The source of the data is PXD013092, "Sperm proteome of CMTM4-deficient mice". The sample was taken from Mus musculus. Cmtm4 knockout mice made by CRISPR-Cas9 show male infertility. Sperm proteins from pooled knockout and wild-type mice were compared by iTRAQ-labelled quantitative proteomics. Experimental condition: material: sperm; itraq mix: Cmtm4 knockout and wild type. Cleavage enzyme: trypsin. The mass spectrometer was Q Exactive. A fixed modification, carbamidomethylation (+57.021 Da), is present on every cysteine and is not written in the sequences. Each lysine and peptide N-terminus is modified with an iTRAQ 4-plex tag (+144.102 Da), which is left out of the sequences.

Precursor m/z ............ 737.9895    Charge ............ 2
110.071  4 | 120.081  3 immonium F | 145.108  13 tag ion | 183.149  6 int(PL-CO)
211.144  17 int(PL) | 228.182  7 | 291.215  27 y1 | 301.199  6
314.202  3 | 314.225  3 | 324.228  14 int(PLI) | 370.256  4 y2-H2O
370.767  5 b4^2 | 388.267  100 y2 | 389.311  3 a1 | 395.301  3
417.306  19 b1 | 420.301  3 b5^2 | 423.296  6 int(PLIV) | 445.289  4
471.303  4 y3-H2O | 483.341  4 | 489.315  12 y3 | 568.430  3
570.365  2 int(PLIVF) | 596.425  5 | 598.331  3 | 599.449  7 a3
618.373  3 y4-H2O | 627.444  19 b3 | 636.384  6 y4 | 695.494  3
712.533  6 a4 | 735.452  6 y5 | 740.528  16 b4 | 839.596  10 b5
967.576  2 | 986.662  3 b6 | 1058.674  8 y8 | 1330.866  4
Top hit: KPLIVFTPK
Confidence: very high
Modifications: only the fixed ones; Elemental formula: C64[13C]9H123N14[15N]3O14; Theoretical neutral mass: 1473.9648 Da; Precursor error: -0.3 ppm; Share of listed intensity explained: 86%; Bonds covered: 7 of 8; Observed mass: 1473.964 Da; Order taken from the database: P2-L3